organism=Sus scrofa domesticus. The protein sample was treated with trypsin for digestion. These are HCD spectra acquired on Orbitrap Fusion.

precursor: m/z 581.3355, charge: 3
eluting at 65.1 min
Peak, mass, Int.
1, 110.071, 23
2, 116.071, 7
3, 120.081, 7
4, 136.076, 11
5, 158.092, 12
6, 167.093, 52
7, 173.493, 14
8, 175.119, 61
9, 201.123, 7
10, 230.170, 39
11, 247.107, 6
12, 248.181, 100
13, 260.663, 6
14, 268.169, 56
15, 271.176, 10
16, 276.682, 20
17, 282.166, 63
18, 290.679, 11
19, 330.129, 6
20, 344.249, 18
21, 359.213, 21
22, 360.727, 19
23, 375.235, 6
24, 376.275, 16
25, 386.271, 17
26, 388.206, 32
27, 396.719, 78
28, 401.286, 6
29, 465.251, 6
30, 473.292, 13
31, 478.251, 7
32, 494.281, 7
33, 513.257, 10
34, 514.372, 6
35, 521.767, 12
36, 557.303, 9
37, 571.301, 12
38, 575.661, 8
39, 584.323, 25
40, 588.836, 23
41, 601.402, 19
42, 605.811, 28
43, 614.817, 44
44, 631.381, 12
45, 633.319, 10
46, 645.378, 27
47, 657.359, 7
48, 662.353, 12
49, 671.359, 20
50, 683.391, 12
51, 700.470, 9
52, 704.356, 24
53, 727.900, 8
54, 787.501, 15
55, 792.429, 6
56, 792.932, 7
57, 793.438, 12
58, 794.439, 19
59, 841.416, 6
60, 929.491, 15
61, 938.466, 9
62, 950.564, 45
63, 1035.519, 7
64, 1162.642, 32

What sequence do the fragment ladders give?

The 3+ precursor ion, m/z 581.3355, has neutral mass 1740.985 Da.

y ladder from the C-terminus, baseline water + proton = 19.018:
y1 175.119: +156.101 = R
y3 401.286: +226.167 = a gap consistent with L/I + L/I
y4 514.372: +113.086 = L/I
y5 601.402: +87.030 = S
y6 700.470: +99.068 = V
y7 787.501: +87.031 = S
y8 950.564: +163.063 = Y
y10 1162.642: +212.078 = maybe D + P; order not shown
MH+ - last y ion: 579.35 = a gap (residues unknown)

We read the b series from the N-terminus, starting from a proton (1.007):
b1 386.271: +385.264 = R with the terminal +229.16
b? 792.429: +406.158 = a gap (residues unknown)

Given the precursor mass, the b ion at 386.271 and the y ion at 1162.642 break bonds that are 194.09 apart: H(+57.02)

From these steps alone: (+229.16)-RH(+57.02)[212.078]YSVSL[226.167]R. Each L may be isoleucine.

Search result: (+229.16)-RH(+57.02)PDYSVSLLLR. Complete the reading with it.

212.078 Da is PD, whose residues add up to 212.080.
226.167 Da is LL, whose residues add up to 226.168.
Calculated mass 1740.984 Da; observed 1740.985 Da.

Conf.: 0.90
Ion assignments: 110.071 [imm. H] | 136.076 [imm. Y] | 158.092 [y1-NH3] | 175.119 [y1] | 201.123 [internal SL] | 230.170 [whole tag] | 271.176 [y2-NH3] | 282.166 [b2-NH3++] | 290.679 [b2++] | 386.271 [b1] | 388.206 [b4-NH3++] | 396.719 [b4++] | 401.286 [y3] | 478.251 [b5++] | 513.257 [b6-NH3++] | 514.372 [y4] | 521.767 [b6++] | 571.301 [b7++] | 575.661 [p-NH3+++] | 601.402 [y5] | 605.811 [b8-H2O++] | 614.817 [b8++] | 662.353 [b9-H2O++] | 671.359 [b9++] | 700.470 [y6] | 727.900 [b10++] | 787.501 [y7] | 792.429 [b4] | 938.466 [b5-NH3] | 950.564 [y8] | 1162.642 [y10]